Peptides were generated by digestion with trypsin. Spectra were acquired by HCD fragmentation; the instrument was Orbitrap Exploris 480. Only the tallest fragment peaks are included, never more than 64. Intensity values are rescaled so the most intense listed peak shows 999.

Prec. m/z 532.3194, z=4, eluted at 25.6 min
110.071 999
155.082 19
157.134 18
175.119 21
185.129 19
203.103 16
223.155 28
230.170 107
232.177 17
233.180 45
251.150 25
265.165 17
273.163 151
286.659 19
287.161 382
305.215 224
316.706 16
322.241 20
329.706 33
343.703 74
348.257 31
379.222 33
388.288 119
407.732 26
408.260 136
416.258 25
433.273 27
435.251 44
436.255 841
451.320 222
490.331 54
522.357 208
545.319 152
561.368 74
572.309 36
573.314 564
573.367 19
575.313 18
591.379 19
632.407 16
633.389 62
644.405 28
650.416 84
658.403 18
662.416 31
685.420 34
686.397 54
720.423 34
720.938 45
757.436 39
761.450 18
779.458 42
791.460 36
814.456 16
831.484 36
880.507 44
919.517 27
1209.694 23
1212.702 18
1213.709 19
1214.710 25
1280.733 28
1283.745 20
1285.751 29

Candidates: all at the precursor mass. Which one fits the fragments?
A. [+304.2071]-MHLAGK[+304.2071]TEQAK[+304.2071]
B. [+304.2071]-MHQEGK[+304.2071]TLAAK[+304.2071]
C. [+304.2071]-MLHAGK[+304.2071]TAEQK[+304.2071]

A
Ion types: b and y; matched: 17 for A, 5 for B and 13 for C.

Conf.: confident
Peak assignments:
  110.071 immonium H
  436.255 b1
  573.314 b2
  287.161 b2²⁺
  305.215 tag ion
  451.320 y1
  522.357 y2
  545.319 a2
  408.260 a1
  650.416 y3
  343.703 b3²⁺
  561.368 int. AGK[+304.2071]
  633.389 y3-NH3
  686.397 b3
  490.331 int. GK[+304.2071]
  720.938 y8²⁺
  880.507 y5
  779.458 y4
  757.436 b4
  791.460 int. K[+304.2071]TEQ
  685.420 y7²⁺
  720.423 int. GK[+304.2071]TE
  379.222 b4²⁺
  662.416 int. AGK[+304.2071]T
  223.155 int. HL-CO
  407.732 b5²⁺
  251.150 int. HL
  416.258 b6³⁺
  185.129 int. LA
  591.379 int. GK[+304.2071]T
  573.367 int. GK[+304.2071]T-H2O
  658.403 a3
  761.450 y4-H2O
  157.134 int. LA-CO
  632.407 y3-H2O
  814.456 b5